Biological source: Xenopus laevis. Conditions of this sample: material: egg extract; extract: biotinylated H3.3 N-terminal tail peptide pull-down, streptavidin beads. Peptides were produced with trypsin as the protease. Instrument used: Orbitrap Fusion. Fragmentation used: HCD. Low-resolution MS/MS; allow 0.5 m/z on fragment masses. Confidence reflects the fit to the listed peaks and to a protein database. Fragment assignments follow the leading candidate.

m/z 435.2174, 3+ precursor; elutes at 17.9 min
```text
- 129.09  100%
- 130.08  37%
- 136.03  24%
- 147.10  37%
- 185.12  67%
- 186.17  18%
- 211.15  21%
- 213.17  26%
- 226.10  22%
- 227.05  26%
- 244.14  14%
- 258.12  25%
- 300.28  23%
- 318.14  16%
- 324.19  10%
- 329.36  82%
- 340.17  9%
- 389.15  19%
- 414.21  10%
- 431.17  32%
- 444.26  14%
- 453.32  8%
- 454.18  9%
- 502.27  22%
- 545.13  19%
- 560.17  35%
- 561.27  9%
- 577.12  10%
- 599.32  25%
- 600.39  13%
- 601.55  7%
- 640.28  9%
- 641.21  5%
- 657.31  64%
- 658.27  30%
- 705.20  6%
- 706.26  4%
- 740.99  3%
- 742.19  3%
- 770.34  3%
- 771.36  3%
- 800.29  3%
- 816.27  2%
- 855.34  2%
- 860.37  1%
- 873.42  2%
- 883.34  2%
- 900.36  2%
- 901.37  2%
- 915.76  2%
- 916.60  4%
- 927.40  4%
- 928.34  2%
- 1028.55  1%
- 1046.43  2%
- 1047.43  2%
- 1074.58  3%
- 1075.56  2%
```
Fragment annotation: 147.10 [y1 +K]; 431.17 [y4 +ARG]; 324.19 [y6++ +ES]; 258.12 [b2 +EQ]; 444.26 [b4 +EG]; 657.31 [b6 +RG]; 329.36 [b6++]; 873.42 [b8 +ES]; 129.09 [y1-H2O]; 414.21 [y4-NH3]; 927.40 [b9-NH3]; 658.27 [b6 M+1]; 928.34 [b9-NH3 M+1]
Leading candidate: EQEGRGESARGK 0.40; else DKSLTPEEQEK 0.30; else something unlisted 0.30
Neutral mass: 1302.630 Da